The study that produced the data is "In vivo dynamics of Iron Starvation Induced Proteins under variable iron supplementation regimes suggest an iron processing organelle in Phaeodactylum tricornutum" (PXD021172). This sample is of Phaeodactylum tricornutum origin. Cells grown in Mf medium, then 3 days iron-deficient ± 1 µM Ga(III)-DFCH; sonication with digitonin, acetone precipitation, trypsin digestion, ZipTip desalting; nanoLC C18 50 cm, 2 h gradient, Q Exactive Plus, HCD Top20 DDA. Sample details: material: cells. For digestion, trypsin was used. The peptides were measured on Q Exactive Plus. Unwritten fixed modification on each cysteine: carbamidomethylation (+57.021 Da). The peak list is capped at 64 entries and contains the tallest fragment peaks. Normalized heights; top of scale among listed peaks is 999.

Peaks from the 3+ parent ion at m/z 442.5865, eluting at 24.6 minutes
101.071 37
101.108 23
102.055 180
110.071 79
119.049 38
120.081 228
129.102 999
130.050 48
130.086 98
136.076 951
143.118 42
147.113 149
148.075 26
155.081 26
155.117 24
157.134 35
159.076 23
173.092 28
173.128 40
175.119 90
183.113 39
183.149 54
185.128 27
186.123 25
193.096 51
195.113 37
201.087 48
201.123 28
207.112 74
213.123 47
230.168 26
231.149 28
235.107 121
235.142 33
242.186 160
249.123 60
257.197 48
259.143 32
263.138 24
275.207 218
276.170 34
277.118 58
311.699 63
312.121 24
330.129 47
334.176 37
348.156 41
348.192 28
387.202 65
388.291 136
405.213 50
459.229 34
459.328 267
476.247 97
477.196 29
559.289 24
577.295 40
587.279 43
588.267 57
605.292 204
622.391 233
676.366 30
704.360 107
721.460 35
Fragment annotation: [(101.108, "a1"), (102.055, "immonium E"), (120.081, "immonium F"), (129.102, "y1-H2O"), (130.086, "y1-NH3"), (136.076, "immonium Y"), (147.113, "y1"), (157.134, "int(AL-CO)"), (173.092, "int(EA-CO)"), (185.128, "int(AL)"), (201.087, "int(EA)"), (207.112, "int(YA-CO)"), (230.168, "y4^2"), (235.107, "int(YA)"), (235.142, "int(VY-CO)"), (242.186, "int(LK)"), (249.123, "int(FE-CO)"), (257.197, "y2-H2O"), (259.143, "b2-NH3"), (263.138, "int(VY)"), (275.207, "y2"), (276.170, "b2"), (277.118, "int(FE)"), (311.699, "y5^2"), (312.121, "int(EAE-H2O)"), (330.129, "int(EAE)"), (334.176, "int(VYA)"), (348.156, "int(FEA)"), (348.192, "int(YAL)"), (387.202, "b3-H2O"), (388.291, "y3"), (405.213, "b3"), (459.328, "y4"), (476.247, "b4"), (477.196, "int(FEAE)"), (577.295, "a5"), (587.279, "b5-H2O"), (588.267, "b5-NH3"), (605.292, "b5"), (622.391, "y5"), (676.366, "a6"), (704.360, "b6"), (721.460, "y6")]
Proposed peptide: KFEAEVYALKK
Estimated confidence: confident
Elemental formula: C63H100N14O17
Mass error: -1.1 ppm
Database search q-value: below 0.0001
Organism: Phaeodactylum tricornutum